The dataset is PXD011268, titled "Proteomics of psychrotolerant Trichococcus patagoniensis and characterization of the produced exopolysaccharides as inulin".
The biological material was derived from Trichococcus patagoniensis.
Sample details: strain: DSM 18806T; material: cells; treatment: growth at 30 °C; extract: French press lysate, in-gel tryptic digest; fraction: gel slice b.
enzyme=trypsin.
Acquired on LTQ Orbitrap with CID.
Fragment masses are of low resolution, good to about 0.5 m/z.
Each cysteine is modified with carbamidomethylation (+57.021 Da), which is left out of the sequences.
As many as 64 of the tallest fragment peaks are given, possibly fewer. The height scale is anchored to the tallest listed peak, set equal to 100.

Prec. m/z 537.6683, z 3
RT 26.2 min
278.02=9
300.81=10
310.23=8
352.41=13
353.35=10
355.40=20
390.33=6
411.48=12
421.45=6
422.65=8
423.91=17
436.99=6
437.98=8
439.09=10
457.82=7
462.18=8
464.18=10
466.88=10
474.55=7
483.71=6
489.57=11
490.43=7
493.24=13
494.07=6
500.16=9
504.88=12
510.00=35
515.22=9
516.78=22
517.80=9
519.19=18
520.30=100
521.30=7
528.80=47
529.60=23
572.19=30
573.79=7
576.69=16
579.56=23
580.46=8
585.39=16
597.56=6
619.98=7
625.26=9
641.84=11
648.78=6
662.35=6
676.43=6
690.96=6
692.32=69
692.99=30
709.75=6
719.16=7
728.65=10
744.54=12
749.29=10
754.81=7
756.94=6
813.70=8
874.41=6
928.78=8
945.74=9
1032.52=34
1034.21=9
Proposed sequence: VKTLHPLIHGGLLGR [99%]
Chemical formula: C74H127N23O17; Calculated mass: 1609.9780 Da; Mass error: +3.1 ppm; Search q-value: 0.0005; Measured neutral mass: 1609.983 Da
Peak identities: 355.40 (y7++), 462.18 (y13+++), 504.88 (y14+++), 515.22 (y5), 516.78 (y10++), 520.30 (b9++), 572.19 (y6), 585.39 (y11++), 641.84 (y12++), 676.43 (b6), 692.32 (y13++), 719.16 (b14++), 1032.52 (y10)